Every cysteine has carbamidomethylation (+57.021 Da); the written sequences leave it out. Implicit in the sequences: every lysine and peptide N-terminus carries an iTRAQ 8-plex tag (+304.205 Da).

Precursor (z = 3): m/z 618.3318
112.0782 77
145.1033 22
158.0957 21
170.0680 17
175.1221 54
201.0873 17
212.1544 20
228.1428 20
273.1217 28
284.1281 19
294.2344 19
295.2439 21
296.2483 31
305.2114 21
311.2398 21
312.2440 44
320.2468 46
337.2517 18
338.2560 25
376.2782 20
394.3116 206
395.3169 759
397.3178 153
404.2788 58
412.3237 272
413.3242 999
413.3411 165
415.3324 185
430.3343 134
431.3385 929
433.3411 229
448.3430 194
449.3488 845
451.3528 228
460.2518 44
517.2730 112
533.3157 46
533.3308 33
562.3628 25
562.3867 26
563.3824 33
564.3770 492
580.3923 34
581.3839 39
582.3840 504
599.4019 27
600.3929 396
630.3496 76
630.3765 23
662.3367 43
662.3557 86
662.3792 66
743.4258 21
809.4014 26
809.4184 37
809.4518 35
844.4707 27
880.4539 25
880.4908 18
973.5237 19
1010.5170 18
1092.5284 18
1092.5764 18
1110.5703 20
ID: VEEFAETLIGGLDR (90%)
Formula: C75[13C]7H133N20[15N]O27; Bonds covered: 9 of 13; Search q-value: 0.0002; Precursor neutral mass: 1851.974 Da; Stretches of unproven order: F4-A5, E6-T7, G11-D13
Labelled peaks: 175.1221: y1; 273.1217: y2-NH3; 305.2114: tag ion; 404.2788: b1; 460.2518: y4; 517.2730: y5; 533.3308: b2; 630.3496: y6; 662.3557: b3; 973.5237: y9; 1110.5703: b7

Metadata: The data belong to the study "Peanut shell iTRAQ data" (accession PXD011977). Source organism: Arachis hypogaea. Sample details: run type: fraction series; material: shell; extract: high-pH reversed-phase peptide fraction; itraq channels: mixed treatment conditions. The digestion used trypsin. Instrument for these spectra: TripleTOF 5600.